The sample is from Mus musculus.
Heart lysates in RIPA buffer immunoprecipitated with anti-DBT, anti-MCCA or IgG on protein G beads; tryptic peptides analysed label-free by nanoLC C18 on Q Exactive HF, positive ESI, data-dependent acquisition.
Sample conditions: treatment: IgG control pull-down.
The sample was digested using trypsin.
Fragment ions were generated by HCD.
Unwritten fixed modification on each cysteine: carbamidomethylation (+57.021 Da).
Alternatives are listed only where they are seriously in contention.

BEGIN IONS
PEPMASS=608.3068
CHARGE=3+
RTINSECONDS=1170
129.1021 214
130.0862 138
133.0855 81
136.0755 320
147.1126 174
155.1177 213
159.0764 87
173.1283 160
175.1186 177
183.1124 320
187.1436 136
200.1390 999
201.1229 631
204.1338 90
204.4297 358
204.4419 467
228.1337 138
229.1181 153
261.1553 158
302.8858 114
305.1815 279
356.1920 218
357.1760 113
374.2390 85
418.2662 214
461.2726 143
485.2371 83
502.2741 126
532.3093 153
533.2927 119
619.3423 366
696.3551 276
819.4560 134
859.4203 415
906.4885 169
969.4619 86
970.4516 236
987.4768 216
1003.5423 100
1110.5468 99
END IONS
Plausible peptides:
1) DIQM[Oxidation]TQSPSSLSASLGGK: high, 90%
PTMs: oxidation on M4
Elemental formula: C74H127N21O30S
Calculated mass: 1821.8778 Da
Matched intensity: 35%
Protein match: Immunoglobulin kappa chain variable 19-93 (Igkv19-93, A0A0G2JFZ3)
Position in protein: 21-38
Protein's organism: Mus musculus
Neutral mass: 1821.899 Da
Termini: one end was not made by the enzyme
Annotation: a(2) = 201.12; y(7) = 619.34; y(1)-18 = 129.10; y(1) = 147.11; y(10) = 906.49; y(3) = 261.16; b(2) = 229.12; y(6) = 532.31; y(5) = 461.27; internal LGG = 228.13; y(1)-17 = 130.09; y(9) = 819.46; y(11)^2 = 502.27; b(3) = 357.18; y(11) = 1003.54; y(2) = 204.13; y(4) = 374.24